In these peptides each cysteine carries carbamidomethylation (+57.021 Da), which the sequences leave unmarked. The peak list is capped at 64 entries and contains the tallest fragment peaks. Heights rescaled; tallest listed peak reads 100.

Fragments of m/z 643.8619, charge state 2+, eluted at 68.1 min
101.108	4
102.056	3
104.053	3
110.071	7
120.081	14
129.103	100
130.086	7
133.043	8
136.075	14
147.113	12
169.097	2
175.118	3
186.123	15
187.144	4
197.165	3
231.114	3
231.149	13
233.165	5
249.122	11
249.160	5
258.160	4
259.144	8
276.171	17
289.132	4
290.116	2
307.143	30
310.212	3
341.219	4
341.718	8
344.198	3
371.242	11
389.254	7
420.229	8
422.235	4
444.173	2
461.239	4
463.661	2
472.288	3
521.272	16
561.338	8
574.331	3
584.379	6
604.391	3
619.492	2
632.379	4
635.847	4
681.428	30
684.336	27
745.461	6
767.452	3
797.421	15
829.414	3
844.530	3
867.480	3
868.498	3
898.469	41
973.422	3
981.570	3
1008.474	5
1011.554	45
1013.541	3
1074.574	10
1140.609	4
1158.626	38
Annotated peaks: y1 +K 147.113; y2 +C 307.143; y3 +L 420.229; y4 +T 521.272; y5 +Y 684.336; y6 +L 797.421; y7 +T 898.469; y8 +I 1011.554; y9 +F 1158.626; b2 +KF 276.171; b3 +I 389.254; b9 1140.609; y1-18 129.103; y1-17 130.086; y2-18 289.132; y2-17 290.116; b2-18 258.160; b2-17 259.144; b3-18 371.242; b4-18 472.288; a1 101.108; Imm-F 120.081; Imm-C(cam) 133.043; Imm-Y 136.075
First choice: KFITLYTLCK [0.99]
Modifications: only the fixed ones
Elemental formula: C61H99N13O15S
Matched intensity: 67%
Bonds covered: 9 of 9
Observed mass: 1285.709 Da

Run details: The sample was prepared from Drosophila melanogaster. Digestion was done with trypsin. Instrument: Q Exactive.